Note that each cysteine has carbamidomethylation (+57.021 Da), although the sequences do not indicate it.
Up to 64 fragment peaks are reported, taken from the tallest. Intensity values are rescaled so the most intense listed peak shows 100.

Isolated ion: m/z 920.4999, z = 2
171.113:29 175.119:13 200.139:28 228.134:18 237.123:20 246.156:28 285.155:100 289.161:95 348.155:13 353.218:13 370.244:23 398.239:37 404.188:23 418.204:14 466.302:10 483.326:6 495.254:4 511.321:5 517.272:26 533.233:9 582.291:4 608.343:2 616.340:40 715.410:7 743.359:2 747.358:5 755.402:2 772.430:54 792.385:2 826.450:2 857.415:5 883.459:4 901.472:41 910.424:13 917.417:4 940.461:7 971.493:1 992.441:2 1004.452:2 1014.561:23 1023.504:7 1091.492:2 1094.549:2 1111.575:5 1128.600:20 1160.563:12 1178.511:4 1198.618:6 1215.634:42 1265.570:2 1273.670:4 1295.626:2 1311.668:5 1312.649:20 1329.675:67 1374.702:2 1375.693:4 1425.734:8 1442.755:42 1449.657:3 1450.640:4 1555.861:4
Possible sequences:
- GINILNSNLEGVVIDNR	secure, 99%
Chemical formula: C78H134N24O27 | Theoretical neutral mass: 1838.9850 Da | Precursor mass error: +0.1 ppm | Share of listed intensity explained: 78% | Backbone bonds with an ion: 15 of 16 | From protein: Complement component C8 beta chain (c8b, A0A1S3R506) | Position in protein: 829-845 | Observed mass: 1838.985 Da
Interpreted peaks: b3 285.155; y2 289.161; y12 1329.675; y7 772.430; y13 1442.755; y11 1215.634; y8 901.472; y5 616.340; b4 398.239; b2 171.113; int(IN-CO) 200.139; y4 517.272; y3 404.188; a4 370.244; y9 1014.561; y10 1128.600; y12-NH3 1312.649; int(IN) 228.134; y1 175.119; y13-NH3 1425.734; y6 715.410; a5 483.326; y10-NH3 1111.575; b5 511.321; y12-H2O 1311.668; y8-H2O 883.459; y7-NH3 755.402; b6-NH3 608.343

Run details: The sample was obtained from Salmo salar. Conditions of this sample: material: blood plasma. The protease here was trypsin. Measured on Q Exactive.